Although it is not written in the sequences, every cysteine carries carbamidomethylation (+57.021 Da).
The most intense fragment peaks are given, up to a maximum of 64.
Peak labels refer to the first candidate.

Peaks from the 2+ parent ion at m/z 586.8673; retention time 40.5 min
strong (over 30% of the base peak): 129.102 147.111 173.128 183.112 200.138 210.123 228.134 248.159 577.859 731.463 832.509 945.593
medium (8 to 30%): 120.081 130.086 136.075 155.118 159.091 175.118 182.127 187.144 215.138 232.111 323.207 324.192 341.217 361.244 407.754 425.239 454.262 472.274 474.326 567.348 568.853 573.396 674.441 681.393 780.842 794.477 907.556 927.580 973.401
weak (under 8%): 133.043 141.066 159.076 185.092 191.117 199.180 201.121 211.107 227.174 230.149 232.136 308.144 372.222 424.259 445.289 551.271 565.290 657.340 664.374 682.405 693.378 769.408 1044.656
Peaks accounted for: 129.10 y1-H2O, 130.09 y1-NH3, 141.07 TG-H2O internal, 147.11 y1, 159.08 TG internal, 173.13 TV-CO internal, 183.11 TV-H2O internal, 187.14 LT-CO internal, 199.18 LL-CO internal, 200.14 a2, 201.12 TV internal, 210.12 b2-H2O, 211.11 b2-NH3, 215.14 LT internal, 227.17 LL internal, 228.13 b2, 230.15 y2-H2O, 248.16 y2, 323.21 b3-H2O, 324.19 b3-NH3, 341.22 b3, 361.24 y3, 407.75 y8-H2O(2+), 425.24 b4-NH3, 474.33 y4, 573.40 y5, 577.86 precursor-H2O(2+), 674.44 y6, 681.39 b7-H2O, 731.46 y7, 794.48 b8-H2O, 832.51 y8, 907.56 b9-H2O, 927.58 y9-H2O, 945.59 y9, 1044.66 y10
Best hit: QVLTGTVLLTK
Assignment confidence: very high
Theoretical neutral mass: 1171.7176 Da | Precursor mass error: +2.1 ppm | Matched intensity: 79% | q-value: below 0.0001 | Neutral mass: 1171.720 Da

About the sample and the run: Sample source (organism): Caenorhabditis elegans. The sample: material: embryos; treatment: heat stress (26 °C); extract: GFP-Trap immunoprecipitation. Proteolysis was carried out with trypsin. How were the spectra acquired? On Orbitrap Exploris 480, using HCD.